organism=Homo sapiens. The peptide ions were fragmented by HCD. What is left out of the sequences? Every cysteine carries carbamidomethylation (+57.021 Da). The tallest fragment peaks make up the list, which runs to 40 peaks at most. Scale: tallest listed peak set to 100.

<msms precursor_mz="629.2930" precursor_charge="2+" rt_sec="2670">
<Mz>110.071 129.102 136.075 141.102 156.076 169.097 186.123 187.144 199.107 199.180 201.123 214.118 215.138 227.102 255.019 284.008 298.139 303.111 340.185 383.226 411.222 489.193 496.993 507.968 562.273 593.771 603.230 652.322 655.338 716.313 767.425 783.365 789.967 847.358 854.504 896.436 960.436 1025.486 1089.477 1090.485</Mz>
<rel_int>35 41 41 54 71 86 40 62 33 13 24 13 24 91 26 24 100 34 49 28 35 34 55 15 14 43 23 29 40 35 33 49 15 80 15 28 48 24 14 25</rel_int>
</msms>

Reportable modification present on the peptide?
Yes. Modification(s): oxidation on M9.

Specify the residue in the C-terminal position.
Residue: histidine (H).

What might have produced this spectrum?
APEIMLNWM(ox)H, 99%

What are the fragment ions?
110.07: immonium H | 141.10: a2 | 156.08: y1 | 169.10: b2 | 199.11: int. PE-CO | 227.10: int. PE | 298.14: b3 | 303.11: y2 | 340.19: int. PEI | 383.23: a4 | 411.22: b4 | 489.19: y3 | 593.77: y9(2+) | 603.23: y4 | 652.32: y5-CH4SO | 655.34: b6 | 716.31: y5 | 847.36: y6 | 896.44: y7-CH4SO | 960.44: y7 | 1025.49: y8-CH4SO | 1089.48: y8

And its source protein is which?
Mitogen-activated protein kinase 14 (MAPK14, Q16539), residues 190 to 199 (not unique: other genes encoding it, 1).

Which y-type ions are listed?
y1, y2, y3, y4, y5, y6, y7, y8 and y9.

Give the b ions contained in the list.
b2, b3, b4 and b6.

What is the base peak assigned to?
The annotation at m/z 298.139 is b3, which stands for the first 3 residues (APE), charge 1+.